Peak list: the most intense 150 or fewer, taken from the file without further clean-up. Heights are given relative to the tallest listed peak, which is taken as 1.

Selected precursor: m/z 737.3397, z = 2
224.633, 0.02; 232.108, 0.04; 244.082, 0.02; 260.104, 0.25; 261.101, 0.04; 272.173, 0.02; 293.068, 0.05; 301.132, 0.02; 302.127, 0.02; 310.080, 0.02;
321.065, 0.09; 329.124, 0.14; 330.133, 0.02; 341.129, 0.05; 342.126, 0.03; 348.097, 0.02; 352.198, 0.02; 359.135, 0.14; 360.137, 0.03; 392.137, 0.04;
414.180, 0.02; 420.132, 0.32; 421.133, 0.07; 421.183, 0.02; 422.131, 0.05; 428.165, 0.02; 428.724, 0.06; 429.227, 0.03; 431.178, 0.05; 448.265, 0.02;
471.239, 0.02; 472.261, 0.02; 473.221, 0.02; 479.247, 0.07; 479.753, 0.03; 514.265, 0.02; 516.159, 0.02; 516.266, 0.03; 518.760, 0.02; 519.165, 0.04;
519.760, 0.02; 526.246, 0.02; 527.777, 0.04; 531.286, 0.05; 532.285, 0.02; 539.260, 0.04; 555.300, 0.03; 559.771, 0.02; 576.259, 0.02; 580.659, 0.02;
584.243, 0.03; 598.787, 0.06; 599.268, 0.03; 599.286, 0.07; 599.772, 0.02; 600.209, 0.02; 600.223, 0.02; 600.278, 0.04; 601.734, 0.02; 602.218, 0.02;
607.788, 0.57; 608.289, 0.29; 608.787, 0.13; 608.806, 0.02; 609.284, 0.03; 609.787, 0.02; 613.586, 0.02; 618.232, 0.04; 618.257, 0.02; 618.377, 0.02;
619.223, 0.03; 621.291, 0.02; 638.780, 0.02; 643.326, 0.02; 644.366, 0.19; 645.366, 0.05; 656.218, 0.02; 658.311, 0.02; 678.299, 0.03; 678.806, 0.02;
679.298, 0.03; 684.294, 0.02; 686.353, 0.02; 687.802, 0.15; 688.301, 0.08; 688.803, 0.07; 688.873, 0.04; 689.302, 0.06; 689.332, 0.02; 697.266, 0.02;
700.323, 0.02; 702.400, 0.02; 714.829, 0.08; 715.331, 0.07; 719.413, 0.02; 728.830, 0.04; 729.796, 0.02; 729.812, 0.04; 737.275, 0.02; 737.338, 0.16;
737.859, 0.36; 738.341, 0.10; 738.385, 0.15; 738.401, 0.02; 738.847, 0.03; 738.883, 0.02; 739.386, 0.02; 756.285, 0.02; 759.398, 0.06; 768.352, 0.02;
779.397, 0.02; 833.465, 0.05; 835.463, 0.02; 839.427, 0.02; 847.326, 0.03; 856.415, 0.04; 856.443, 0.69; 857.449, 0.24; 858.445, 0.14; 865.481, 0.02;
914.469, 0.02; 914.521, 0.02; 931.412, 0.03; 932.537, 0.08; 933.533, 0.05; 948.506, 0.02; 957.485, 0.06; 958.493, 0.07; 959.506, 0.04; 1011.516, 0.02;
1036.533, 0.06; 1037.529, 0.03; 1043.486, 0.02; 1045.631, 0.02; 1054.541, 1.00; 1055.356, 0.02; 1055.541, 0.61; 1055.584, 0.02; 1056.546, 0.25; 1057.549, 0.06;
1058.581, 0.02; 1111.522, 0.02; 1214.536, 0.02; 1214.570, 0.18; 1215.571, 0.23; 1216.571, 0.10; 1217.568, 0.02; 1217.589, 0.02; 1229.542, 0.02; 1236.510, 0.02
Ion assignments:
232.108 → a2
260.104 → b2
293.068 → int(C[Carbamidomethyl]C[Carbamidomethyl]-CO)
321.065 → int(C[Carbamidomethyl]C[Carbamidomethyl])
359.135 → int(C[Carbamidomethyl]PT)
360.137 → int(C[Carbamidomethyl]PT) isotope
392.137 → a3
420.132 → b3
421.133 → b3 isotope
428.724 → y7²⁺
429.227 → y7²⁺ isotope
479.247 → y8²⁺
479.753 → y8²⁺ isotope
519.165 → int(C[Carbamidomethyl]C[Carbamidomethyl]PT)
527.777 → y9²⁺
531.286 → y4
532.285 → y4 isotope
598.787 → y10-H2O²⁺
599.268 → y10-NH3²⁺
599.286 → y10-H2O²⁺ isotope
599.772 → y10-NH3²⁺ isotope
600.223 → b5-H2O
607.788 → y10²⁺
608.289 → y10²⁺ isotope
608.787 → y10²⁺ 2nd isotope
609.284 → y10²⁺ 3rd isotope
618.232 → b5
644.366 → y5
645.366 → y5 isotope
679.298 → y11-NH3²⁺
687.802 → y11²⁺
688.301 → y11²⁺ isotope
688.803 → y11²⁺ 2nd isotope
689.302 → y11²⁺ 3rd isotope
697.266 → b6-H2O
728.830 → precursor-NH3²⁺
737.338 → precursor²⁺
759.398 → y6
839.427 → y7-NH3
856.443 → y7
857.449 → y7 isotope
858.445 → y7 2nd isotope
957.485 → y8
958.493 → y8 isotope
1036.533 → y9-H2O
1037.529 → y9-H2O isotope
1054.541 → y9
1055.541 → y9 isotope
1056.546 → y9 2nd isotope
1057.549 → y9 3rd isotope
1214.570 → y10
1215.571 → y10 isotope
1216.571 → y10 2nd isotope
1217.568 → y10 3rd isotope
Best candidate: VC[Carbamidomethyl]C[Carbamidomethyl]PTPDLENIR (confidence 99%)
Chemical formula: C60H100N18O21S2
Error: -7.0 ppm
Share of listed intensity explained: 70%
Bond coverage: 8 of 11
Neutral mass: 1472.665 Da

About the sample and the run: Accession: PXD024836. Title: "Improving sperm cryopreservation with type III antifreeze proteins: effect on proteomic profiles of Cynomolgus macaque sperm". Conditions of this sample: organism: Macaca fascicularis; material: sperm. Enzyme used for proteolysis: trypsin. For these measurements the instrument was timsTOF Pro.